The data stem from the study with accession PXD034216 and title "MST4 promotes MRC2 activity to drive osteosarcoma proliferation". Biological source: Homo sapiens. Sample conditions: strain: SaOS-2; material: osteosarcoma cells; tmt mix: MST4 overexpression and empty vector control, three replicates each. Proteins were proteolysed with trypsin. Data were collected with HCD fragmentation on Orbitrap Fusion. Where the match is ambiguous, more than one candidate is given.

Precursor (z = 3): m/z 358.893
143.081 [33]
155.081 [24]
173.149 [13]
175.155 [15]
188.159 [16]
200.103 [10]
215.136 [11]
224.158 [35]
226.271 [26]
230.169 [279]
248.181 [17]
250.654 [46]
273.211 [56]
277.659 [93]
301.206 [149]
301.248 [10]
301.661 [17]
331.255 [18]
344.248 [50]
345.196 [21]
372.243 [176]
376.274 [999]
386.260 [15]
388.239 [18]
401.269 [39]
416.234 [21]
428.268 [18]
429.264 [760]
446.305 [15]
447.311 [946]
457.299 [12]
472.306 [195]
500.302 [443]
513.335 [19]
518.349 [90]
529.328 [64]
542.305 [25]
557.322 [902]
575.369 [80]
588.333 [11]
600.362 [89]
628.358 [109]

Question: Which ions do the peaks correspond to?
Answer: 376.274 is y1 +K[TMT6plex] | 447.311 is y2 +A | 224.158 is y2 2+ | 518.349 is y3 +A | 575.369 is y4 +G | 301.206 is b1 +[TMT6plex]-A | 372.243 is b2 +A | 429.264 is b3 +G | 500.302 is b4 +A | 557.322 is b5 +G | 628.358 is b6 +A | 273.211 is a1 | 344.248 is a2 | 401.269 is a3 | 472.306 is a4 | 529.328 is a5 | 600.362 is a6 | 143.081 is int AA | 200.103 is int AGA | 230.169 is intact tag

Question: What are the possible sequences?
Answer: [TMT6plex]-AAGAGAAK[TMT6plex]
ID confidence: very high, 99%

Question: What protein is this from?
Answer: Histone H1.5 (H1-5, P16401), residues 28 to 35.

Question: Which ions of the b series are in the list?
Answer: b1, b2, b3, b4, b5 and b6.

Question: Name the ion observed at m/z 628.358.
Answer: The signal at m/z 628.358 is annotated b6: the first 6 residues (AAGAGA), charge 1+.